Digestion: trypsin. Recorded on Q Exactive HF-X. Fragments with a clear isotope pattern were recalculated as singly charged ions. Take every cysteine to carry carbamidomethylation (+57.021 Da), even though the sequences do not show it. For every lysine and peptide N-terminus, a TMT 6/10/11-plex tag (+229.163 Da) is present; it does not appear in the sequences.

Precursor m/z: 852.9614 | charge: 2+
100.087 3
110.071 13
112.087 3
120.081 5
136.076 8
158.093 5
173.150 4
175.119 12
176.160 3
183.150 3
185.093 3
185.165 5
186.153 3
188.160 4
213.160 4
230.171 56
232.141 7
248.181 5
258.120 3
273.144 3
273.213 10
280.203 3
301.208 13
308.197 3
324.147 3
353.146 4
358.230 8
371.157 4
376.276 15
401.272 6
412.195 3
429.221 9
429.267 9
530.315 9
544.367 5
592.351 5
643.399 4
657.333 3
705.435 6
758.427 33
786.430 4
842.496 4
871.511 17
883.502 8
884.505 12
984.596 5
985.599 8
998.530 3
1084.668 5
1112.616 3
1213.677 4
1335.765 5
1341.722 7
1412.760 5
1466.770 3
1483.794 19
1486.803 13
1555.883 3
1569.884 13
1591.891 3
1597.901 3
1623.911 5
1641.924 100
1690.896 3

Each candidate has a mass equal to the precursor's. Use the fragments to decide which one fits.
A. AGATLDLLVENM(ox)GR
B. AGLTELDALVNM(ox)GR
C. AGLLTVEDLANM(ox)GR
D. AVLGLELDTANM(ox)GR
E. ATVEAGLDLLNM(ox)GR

Choose A, AGATLDLLVENM(ox)GR. Matched b and y ion counts: 10 for A, 4 for B, 4 for C, 3 for D and 5 for E.

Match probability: 0.99
Assignments: 230.171 [whole tag] | 758.427 [b6] | 871.511 [b7] | 301.208 [b1] | 175.119 [y1] | 273.213 [a1] | 530.315 [b4] | 429.267 [b3] | 429.221 [y4-CH4SO] | 358.230 [b2] | 883.502 [y8-CH4SO] | 232.141 [y2] | 401.272 [a3] | 158.093 [y1-NH3] | 984.596 [b8] | 643.399 [b5] | 998.530 [y9-CH4SO] | 657.333 [y6-CH4SO] | 112.087 [imm. R-NH3]